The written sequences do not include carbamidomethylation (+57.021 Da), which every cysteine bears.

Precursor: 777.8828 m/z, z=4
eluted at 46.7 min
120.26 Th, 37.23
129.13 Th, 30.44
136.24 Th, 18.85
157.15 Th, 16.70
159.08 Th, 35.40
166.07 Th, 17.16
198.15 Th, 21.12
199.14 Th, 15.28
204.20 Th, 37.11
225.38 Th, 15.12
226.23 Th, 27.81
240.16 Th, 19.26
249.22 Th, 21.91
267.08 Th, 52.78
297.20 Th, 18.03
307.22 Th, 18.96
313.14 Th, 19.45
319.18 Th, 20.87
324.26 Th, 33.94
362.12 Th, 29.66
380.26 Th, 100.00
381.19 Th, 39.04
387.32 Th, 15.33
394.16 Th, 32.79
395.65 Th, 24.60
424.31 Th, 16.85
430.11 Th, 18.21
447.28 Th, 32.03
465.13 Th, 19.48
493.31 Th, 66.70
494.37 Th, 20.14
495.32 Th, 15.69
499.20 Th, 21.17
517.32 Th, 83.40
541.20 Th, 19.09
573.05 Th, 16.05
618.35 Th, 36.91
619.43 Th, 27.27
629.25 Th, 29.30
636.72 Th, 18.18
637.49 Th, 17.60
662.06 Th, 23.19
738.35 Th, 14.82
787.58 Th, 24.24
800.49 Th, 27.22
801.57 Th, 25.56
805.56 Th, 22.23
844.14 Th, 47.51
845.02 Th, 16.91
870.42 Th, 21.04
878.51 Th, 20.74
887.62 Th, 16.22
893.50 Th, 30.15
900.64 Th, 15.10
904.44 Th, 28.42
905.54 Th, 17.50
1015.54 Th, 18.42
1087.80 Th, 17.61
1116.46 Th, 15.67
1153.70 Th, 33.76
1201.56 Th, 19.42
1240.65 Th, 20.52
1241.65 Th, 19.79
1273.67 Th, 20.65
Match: EHIIPQSVFNEQSPMVADAHFITPTDGK [99%]
Modifications: none | Matched intensity: 45% | Bonds covered: 14 of 27 | From protein: Endonuclease I (NU08_0390, A0A444W582) | Position in protein: 110-137 | Observed mass: 3107.502 Da | Residues the ladder does not order: E1-H2, P5-S7, F9-Q12, P14-A17, D18-A19, F21-I22, P24-T25, G27-K28
Identified fragments: 120.26 = F immonium, 129.13 = y1-H2O, 204.20 = y2, 249.22 = b2-H2O, 267.08 = b2, 319.18 = y3, 362.12 = b3-H2O, 380.26 = b3, 493.31 = b4, 494.37 = b4 isotope, 517.32 = y5, 618.35 = y6, 800.49 = y15^2+, 805.56 = b7, 844.14 = y16^2+, 878.51 = y8, 904.44 = b8, 905.54 = b8 isotope, 1015.54 = y9, 1116.46 = b20^2+, 1201.56 = y11

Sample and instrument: In terms of species, the sample is from Flavobacterium sp. 316. Sample details: strain: DSM2064 (UW101); treatment: phosphate deplete; dose: 50 µM KH2PO4; medium: Minimal A medium with glucose. The peptides result from digestion with trypsin. Acquisition was done on Orbitrap Fusion ETD. The fragment scans are low resolution (about ±0.5 m/z).